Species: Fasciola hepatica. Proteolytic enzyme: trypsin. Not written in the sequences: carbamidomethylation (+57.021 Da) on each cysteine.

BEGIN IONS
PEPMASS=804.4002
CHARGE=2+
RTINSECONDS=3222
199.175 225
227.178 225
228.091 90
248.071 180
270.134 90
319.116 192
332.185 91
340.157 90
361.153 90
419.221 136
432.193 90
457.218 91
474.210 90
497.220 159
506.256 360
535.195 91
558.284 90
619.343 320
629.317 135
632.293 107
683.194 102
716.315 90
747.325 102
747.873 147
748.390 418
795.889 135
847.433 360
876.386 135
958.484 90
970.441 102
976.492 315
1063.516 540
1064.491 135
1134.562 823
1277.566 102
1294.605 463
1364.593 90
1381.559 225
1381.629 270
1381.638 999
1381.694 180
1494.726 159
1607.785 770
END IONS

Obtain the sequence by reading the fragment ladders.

The precursor, m/z 804.4002 with charge state 2+, has neutral mass 1606.786 Da.

y series, read from the C-terminus, beginning at water plus a proton (19.018):
y 419.221: +400.203 = a gap (residues unknown)
y 506.256: +87.035 = S
y 619.343: +113.087 = L/I
y 748.390: +129.047 = E
y 976.492: +228.102 = a gap that may be D + L/I, or E + V, or M + P, or N + N (this step gives no order)
y 1063.516: +87.024 = S
y 1134.562: +71.046 = A
y 1294.605: +160.043 = C(+57.02)
y 1381.629: +87.024 = S
y 1494.726: +113.097 = L/I
Gap from the last y ion to MH+: 113.07 = L/I

Reading, N- to C-terminus: LLSCAS{228.102}ELS{400.203} (unresolved stretches are given as masses). Read L as L or I.

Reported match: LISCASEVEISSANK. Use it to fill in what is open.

- EV: calculated 228.111, observed 228.102
- SANK: calculated 400.207, observed 400.203
Its calculated mass is 1606.787 Da, and the precursor gives 1606.786.

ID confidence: confident, 99%
Peak labels:
227.178	b(2)
248.071	internal-SC
361.153	internal-ISC
419.221	y(4)
432.193	internal-ISCA
506.256	y(5)
619.343	y(6)
747.873	y(14)^2
748.390	y(7)
795.889	prec-17^2
958.484	y(9)-18
976.492	y(9)
1063.516	y(10)
1134.562	y(11)
1277.566	y(12)-17
1294.605	y(12)
1364.593	y(13)-17
1381.629	y(13)
1494.726	y(14)